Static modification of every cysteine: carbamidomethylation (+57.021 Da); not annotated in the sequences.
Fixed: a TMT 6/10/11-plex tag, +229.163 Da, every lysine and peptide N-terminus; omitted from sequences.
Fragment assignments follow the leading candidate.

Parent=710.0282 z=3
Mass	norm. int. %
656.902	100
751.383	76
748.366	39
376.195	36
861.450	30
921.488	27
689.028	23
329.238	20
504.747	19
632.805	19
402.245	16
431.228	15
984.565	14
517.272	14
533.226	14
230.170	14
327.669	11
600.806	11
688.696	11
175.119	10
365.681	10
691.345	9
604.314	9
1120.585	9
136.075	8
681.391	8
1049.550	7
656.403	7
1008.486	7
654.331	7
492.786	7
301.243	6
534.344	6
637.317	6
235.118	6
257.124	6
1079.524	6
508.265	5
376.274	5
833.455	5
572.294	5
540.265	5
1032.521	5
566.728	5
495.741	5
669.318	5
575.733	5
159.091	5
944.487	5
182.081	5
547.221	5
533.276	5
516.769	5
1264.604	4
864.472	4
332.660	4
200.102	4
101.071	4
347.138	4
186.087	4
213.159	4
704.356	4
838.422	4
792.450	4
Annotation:
175.119 y1 +R
402.245 y3 +LN
517.272 y4 +D
654.331 y5 +H
327.669 y5²⁺
751.383 y6 +P
376.195 y6²⁺
864.472 y7 +L
921.488 y8 +G
1049.550 y9 +Q
1120.585 y10 +A
533.276 b3 +SSE
604.314 b4 +A
691.345 b5 +S
748.366 b6 +G
861.450 b7 +L
1008.486 b8 +M[Oxidation]
1079.524 b9 +A
1264.604 b11 +QG
1032.521 y9-NH3
516.769 y9-NH3²⁺
944.487 b8-CH4SO
833.455 a7
688.696 precursor-CH4SO³⁺
704.356 precursor-NH3³⁺
186.087 int QG
200.102 int AQ
235.118 int PH
257.124 int AQG
347.138 int M[Oxidation]AQ
101.071 imm Q
230.170 cleaved tag
689.028 precursor-CH4SO³⁺ M+1
Candidates: {"SSEASGLM[Oxidation]AQGLPHDLNR": "near certain, 99%"}
Modified residues: oxidation on M8; Elemental formula: C85[13C]4H147N26[15N]O31S; Precursor mass error: +2.2 ppm; Matched intensity: 55%; Bonds covered: 14 of 17; Observed mass: 2127.063 Da

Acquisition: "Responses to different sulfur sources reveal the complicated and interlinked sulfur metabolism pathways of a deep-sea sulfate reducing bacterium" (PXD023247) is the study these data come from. Material from Oceanidesulfovibrio marinus was analysed. Experimental condition: run type: fraction series; strain: CS1; material: cells. The sample was digested using trypsin. The instrument was Q Exactive Plus, and the fragmentation method was HCD.